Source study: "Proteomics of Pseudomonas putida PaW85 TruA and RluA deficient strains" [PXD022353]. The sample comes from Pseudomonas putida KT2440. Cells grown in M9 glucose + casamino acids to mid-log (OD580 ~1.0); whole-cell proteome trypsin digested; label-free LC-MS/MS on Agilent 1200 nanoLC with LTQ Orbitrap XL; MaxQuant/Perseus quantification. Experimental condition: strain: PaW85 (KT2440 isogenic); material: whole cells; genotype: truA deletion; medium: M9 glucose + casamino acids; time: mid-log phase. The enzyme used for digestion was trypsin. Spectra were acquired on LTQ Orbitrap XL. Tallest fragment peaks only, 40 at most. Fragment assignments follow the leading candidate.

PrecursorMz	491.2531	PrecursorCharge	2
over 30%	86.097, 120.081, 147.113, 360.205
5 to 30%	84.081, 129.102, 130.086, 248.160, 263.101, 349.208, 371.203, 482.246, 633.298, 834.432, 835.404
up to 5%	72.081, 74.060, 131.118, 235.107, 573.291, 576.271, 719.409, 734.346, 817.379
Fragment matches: 147.113 (y1); 248.160 (y2); 349.208 (y3); 719.409 (y6); 360.205 (y6++); 834.432 (y7); 263.101 (b2); 633.298 (b5); 734.346 (b6); 129.102 (y1-H2O); 130.086 (y1-NH3); 817.379 (b7-H2O); 235.107 (a2); 482.246 (p-H2O++); 371.203 (internal DVR); 72.081 (imm. V); 74.060 (imm. T); 84.081 (imm. K-NH3); 120.081 (imm. F)
Best match: FDVRDTTK
Confidence: confident, 99%
Modified residues: none; Elemental formula: C42H68N12O15; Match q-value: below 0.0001; Organism: Pseudomonas putida; Measured neutral mass: 980.492 Da; Stretches of unproven order: V3-D5